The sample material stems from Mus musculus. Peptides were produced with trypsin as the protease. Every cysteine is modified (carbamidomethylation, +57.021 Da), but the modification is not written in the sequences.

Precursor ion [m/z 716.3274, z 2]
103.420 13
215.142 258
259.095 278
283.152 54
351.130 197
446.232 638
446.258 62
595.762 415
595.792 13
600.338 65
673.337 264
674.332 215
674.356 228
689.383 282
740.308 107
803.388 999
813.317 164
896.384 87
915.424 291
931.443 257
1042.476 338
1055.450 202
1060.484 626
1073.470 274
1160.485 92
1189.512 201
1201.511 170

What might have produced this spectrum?
ELEEQEDLSSPR (confidence 99%)

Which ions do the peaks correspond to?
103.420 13 ?
215.142 258 a2
259.095 278 ?
283.152 54 ?
351.130 197 ?
446.232 638 y4
446.258 62 ?
595.762 415 ?
595.792 13 ?
600.338 65 ?
673.337 264 ?
674.332 215 ?
674.356 228 y6
689.383 282 ?
740.308 107 b6-18
803.388 999 y7
813.317 164 ?
896.384 87 ?
915.424 291 ?
931.443 257 y8
1042.476 338 y9-18
1055.450 202 b9-18
1060.484 626 y9
1073.470 274 b9
1160.485 92 b10
1189.512 201 y10
1201.511 170 ?